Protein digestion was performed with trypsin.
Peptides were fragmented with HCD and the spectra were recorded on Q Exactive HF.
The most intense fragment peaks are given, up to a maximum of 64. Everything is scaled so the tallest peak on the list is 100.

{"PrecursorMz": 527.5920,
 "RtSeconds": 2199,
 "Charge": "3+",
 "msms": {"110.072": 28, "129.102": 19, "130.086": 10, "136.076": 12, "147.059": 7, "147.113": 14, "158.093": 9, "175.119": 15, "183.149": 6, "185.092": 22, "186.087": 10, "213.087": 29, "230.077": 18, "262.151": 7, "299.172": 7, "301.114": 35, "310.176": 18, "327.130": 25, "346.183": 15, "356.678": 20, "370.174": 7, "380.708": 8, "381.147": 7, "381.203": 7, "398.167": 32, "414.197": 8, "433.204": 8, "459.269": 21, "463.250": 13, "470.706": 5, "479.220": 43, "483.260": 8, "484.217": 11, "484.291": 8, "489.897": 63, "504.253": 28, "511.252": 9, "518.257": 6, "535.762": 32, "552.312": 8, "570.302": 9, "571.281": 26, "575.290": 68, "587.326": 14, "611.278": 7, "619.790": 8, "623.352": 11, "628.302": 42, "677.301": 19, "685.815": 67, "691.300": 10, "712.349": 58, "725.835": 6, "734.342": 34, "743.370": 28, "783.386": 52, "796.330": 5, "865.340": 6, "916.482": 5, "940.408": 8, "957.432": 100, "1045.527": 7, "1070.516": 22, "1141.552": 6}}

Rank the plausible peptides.
IPDNAIC[+71.0371]AHANQSR
Estimated probability: 0.90

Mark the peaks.
175.119 -> y1+, 262.151 -> y2+, 504.253 -> y4+, 575.290 -> y5+, 712.349 -> y6+, 356.678 -> y6++, 783.386 -> y7+, 957.432 -> y8+, 479.220 -> y8++, 1070.516 -> y9+, 535.762 -> y9++, 1141.552 -> y10+, 571.281 -> y10++, 628.302 -> y11++, 685.815 -> y12++, 734.342 -> y13++, 489.897 -> y13+++, 511.252 -> b5+, 158.093 -> y1-NH3+, 940.408 -> y8-NH3+, 470.706 -> y8-NH3++, 619.790 -> y11-NH3++, 677.301 -> y12-NH3++, 725.835 -> y13-NH3++, 183.149 -> a2+, 483.260 -> a5+, 185.092 -> PD-CO internal, 186.087 -> NA internal, 213.087 -> PD internal, 230.077 -> DN internal, 299.172 -> NAI internal, 301.114 -> DNA internal, 327.130 -> PDN internal, 398.167 -> PDNA internal, 414.197 -> DNAI internal, 110.072 -> imm H